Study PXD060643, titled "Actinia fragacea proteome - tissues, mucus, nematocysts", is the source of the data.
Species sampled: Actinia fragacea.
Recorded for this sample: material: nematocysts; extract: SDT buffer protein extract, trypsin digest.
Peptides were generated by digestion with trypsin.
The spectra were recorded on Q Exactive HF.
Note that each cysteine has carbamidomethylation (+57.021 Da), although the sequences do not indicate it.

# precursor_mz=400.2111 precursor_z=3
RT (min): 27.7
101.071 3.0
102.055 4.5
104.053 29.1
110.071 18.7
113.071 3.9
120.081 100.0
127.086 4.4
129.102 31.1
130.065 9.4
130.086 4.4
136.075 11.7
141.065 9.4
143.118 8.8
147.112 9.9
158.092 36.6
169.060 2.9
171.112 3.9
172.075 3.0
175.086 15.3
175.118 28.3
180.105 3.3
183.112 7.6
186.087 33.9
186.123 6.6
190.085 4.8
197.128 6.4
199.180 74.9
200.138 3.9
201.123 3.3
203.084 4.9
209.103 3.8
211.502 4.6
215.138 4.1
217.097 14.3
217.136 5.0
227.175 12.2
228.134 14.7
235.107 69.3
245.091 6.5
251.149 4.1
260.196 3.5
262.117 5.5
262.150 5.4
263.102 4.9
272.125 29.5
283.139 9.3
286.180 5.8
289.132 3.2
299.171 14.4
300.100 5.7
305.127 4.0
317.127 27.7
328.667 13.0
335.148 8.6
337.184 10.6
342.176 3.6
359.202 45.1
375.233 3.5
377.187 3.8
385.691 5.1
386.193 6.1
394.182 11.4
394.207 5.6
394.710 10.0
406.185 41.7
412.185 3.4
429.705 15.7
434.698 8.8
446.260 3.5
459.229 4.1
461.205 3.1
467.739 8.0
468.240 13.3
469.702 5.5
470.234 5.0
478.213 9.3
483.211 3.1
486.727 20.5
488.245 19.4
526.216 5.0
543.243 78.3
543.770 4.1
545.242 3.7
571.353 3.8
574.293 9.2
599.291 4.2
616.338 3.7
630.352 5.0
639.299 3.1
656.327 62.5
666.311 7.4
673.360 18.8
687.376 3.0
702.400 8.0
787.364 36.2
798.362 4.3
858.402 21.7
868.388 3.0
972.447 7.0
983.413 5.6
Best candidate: IINAMLHACR (confident)
Elemental formula: C50H87N17O13S2
Calculated mass: 1197.6111 Da
Precursor error: +0.3 ppm
Bond coverage: 8 of 9
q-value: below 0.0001
Protein: Cytochrome c oxidase subunit 5A, mitochondrial (LOC116286447, A0A6P8GZ86)
Order not fixed by the main ion series: none
Marked peaks:
543.243	y4
199.180	a2
656.327	y5
406.185	y3
158.092	y1-17
787.364	y6
186.087	NA internal
272.125	y4(2+)
104.053	imm M
175.118	y1
317.127	NAM internal
858.402	y7
486.727	y8(2+)
110.071	imm H
429.705	y7(2+)
228.134	IN internal
299.171	INA internal
328.667	y5(2+)
227.175	b2
478.213	y8-17(2+)
335.148	y2
972.447	y8
394.207	prec-18(3+)
526.216	y4-17
203.084	AM internal
251.149	LH internal
200.138	IN-28 internal
209.103	HA internal
639.299	y5-17
Another precursor seems to contribute: DFFNGKEPSR (3+, m/z 399.53): y2 262.150, b2 263.102, y3 359.202, y4 488.245, y5 616.338, y6 673.360